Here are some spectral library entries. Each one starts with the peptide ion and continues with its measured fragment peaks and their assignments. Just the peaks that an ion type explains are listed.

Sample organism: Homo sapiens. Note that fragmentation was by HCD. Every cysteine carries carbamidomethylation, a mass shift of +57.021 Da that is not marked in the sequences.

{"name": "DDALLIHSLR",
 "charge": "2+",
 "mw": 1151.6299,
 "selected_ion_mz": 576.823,
 "ions": [[110.072,23,"immonium H"],[157.134,18,"internal AL-CO"],[175.119,31,"y1"],[185.128,23,"internal AL"],[201.123,16,"internal SL"],[203.066,6,"a2"],[231.062,50,"b2"],[274.104,17,"a3"],[288.203,17,"y2"],[302.098,100,"b3"],[313.192,12,"y5^2"],[375.234,21,"y3"],[415.183,34,"b4"],[461.795,6,"y8^2"],[462.299,6,"y8^2 M+1"],[510.256,20,"b5-H2O"],[512.294,81,"y4"],[528.268,16,"b5"],[623.335,14,"b6-H2O"],[625.378,97,"y5"],[721.438,16,"y6-NH3"],[738.462,89,"y6"],[851.552,31,"y7"],[922.583,13,"y8"]]}
Match confidence: 0.99

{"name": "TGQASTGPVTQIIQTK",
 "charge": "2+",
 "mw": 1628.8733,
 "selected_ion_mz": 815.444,
 "ions": [[129.102,85,"y1-H2O"],[130.086,9,"y1-NH3"],[131.081,8,"a2"],[147.112,31,"y1"],[159.076,32,"b2"],[248.160,16,"y2"],[269.125,13,"b3-H2O"],[287.135,100,"b3"],[358.172,33,"b4"],[358.210,12,"y3-H2O"],[359.195,7,"y3-NH3"],[376.218,9,"y3"],[489.304,45,"y4"],[539.319,9,"internal PVTQI"],[602.388,14,"y5"],[831.495,33,"y7"],[1027.617,39,"y9"],[1084.636,49,"y10"],[1185.669,31,"y11"],[1255.699,7,"y12-NH3"],[1272.711,16,"y12"],[1343.755,9,"y13"]]}
Match confidence: 0.99